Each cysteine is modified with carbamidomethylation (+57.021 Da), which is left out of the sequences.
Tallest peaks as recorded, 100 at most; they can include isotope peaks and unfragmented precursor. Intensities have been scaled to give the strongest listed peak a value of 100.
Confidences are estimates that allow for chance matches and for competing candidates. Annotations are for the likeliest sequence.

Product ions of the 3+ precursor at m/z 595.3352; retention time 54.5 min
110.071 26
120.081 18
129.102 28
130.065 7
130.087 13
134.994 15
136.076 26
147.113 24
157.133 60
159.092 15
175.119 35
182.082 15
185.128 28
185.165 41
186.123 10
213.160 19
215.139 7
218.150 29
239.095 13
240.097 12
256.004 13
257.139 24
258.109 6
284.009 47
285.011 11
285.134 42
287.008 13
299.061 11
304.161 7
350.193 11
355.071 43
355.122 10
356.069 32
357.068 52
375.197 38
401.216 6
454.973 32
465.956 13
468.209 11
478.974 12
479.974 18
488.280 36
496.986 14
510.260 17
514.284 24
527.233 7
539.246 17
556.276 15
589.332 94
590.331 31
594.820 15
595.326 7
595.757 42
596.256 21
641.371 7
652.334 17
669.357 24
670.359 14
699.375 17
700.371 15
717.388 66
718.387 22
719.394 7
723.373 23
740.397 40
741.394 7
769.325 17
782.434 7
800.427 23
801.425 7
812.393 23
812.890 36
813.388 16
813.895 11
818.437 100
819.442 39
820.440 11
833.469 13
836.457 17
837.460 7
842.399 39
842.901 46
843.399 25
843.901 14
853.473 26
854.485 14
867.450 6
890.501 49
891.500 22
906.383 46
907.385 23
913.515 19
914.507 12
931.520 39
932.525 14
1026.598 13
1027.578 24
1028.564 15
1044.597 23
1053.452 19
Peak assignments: 175.119 (y1), 304.161 (y2), 375.197 (y3), 488.280 (y4), 589.332 (y5), 717.388 (y6), 818.437 (y7), 931.520 (y8), 1044.597 (y9), 800.427 (y14^2+), 185.128 (b2), 556.276 (b5), 669.357 (b6), 740.397 (b7), 853.473 (b8), 699.375 (y6-18), 350.193 (y6-18^2+), 401.216 (y7-17^2+), 913.515 (y8-18), 914.507 (y8-17), 1026.598 (y9-18), 1027.578 (y9-17), 514.284 (y9-17^2+), 539.246 (b5-17), 652.334 (b6-17), 723.373 (b7-17), 836.457 (b8-17), 157.133 (a2), 215.139 (internal-LT), 240.097 (internal-QE-18), 258.109 (internal-QE), 590.331 (y5 isotope), 670.359 (b6 isotope), 718.387 (y6 isotope), 719.394 (y6 2nd isotope), 741.394 (b7 isotope), 819.442 (y7 isotope), 820.440 (y7 2nd isotope), 837.460 (b8-17 isotope), 932.525 (y8 isotope)
Ranked matches: {"ALQENLALLTQTLAER": 0.99}
Modifications: none
Calculated mass: 1782.9840 Da
Bonds covered: 12 of 15
Source protein: Centrosome-associated protein CEP250 (CEP250, Q9BV73)
Order not shown by the fragments: A1-L2, Q3-N5

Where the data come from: The sample originates from Homo sapiens. The protease used was trypsin. Fragmentation | HCD.